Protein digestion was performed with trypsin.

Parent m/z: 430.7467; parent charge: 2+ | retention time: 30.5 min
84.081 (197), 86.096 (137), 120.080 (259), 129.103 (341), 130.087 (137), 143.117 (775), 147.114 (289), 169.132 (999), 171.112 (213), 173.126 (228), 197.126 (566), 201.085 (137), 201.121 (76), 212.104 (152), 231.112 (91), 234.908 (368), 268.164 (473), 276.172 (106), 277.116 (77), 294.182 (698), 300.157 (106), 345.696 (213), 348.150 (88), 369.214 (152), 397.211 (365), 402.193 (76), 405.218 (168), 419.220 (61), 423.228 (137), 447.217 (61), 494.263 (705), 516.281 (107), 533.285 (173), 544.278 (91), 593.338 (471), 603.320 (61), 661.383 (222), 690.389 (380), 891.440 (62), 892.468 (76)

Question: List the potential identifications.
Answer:
1) AVPVAEFK (0.99)

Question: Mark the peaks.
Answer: 169.132 -> int VP-CO, 143.117 -> a2, 494.263 -> y4, 294.182 -> y2, 197.126 -> int VP, 268.164 -> b3, 593.338 -> y5, 690.389 -> y6, 397.211 -> int PVAE, 129.103 -> y1-H2O, 147.114 -> y1, 120.080 -> immonium F, 171.112 -> b2, 345.696 -> y6++, 84.081 -> immonium K-NH3, 405.218 -> y3-H2O, 130.087 -> y1-NH3, 201.085 -> int AE, 423.228 -> y3, 276.172 -> y2-H2O, 300.157 -> int VAE, 544.278 -> int PVAEF, 277.116 -> int EF

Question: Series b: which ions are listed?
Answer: b2 and b3.

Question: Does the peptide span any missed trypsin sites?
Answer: Missed sites: 0.